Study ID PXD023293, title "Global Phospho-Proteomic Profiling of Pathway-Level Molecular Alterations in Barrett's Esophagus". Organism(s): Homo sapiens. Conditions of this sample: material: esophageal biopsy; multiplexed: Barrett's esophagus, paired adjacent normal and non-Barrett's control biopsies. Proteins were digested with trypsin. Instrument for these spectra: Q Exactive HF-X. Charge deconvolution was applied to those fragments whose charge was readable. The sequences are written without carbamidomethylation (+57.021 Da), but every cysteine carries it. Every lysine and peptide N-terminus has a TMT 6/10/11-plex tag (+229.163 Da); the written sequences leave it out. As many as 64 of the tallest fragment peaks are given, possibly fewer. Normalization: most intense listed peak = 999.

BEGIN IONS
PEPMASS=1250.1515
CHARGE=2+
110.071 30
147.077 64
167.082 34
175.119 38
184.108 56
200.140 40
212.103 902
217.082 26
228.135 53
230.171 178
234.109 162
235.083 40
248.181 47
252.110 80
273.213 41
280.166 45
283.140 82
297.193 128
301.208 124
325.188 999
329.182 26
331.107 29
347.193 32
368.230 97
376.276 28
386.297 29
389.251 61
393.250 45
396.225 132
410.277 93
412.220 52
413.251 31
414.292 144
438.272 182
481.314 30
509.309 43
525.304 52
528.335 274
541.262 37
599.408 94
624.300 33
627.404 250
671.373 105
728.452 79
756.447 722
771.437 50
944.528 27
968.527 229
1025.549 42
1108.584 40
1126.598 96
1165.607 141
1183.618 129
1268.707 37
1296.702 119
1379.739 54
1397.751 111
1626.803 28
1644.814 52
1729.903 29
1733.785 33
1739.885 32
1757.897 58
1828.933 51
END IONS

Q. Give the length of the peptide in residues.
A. It contains 22 residues.

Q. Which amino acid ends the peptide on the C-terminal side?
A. Q, glutamine.

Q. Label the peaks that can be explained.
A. 147.077: y1+ +Q; 234.109: y2+ +S; 347.193: y3+ +I; 671.373: y6+ +PNI; 301.208: b1+ +A; 414.292: b2+ +L; 528.335: b3+ +N; 627.404: b4+ +V; 756.447: b5+ +E; 968.527: b7+ +PD; 1025.549: b8+ +G; 1126.598: b9+ +T; 1183.618: b10+ +G; 1296.702: b11+ +L; 1397.751: b12+ +T; 1644.814: b14+ +CS; 1757.897: b15+ +L; 1828.933: b16+ +A; 217.082: y2-NH3+; 329.182: y3-H2O+; 1108.584: b9-H2O+; 1165.607: b10-H2O+; 1379.739: b12-H2O+; 1626.803: b14-H2O+; 1739.885: b15-H2O+; 273.213: a1+; 386.297: a2+; 599.408: a4+; 728.452: a5+; 1268.707: a11+; 1729.903: a15+; 184.108: internal-PN-CO; 200.140: internal-LN-CO; 212.103: internal-PN; 228.135: internal-LN; 283.140: internal-APN; 325.188: internal-PNI; 396.225: internal-LAPN; 438.272: internal-PNII; 525.304: internal-PNIIS; 541.262: internal-PDGTGL; 230.171: intact tag

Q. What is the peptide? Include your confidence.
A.
1. ALNVEPDGTGLTCSLAPNIISQ, 99%

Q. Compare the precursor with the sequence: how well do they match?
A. By calculation the m/z is 1250.1517, which means an error of -0.2 ppm.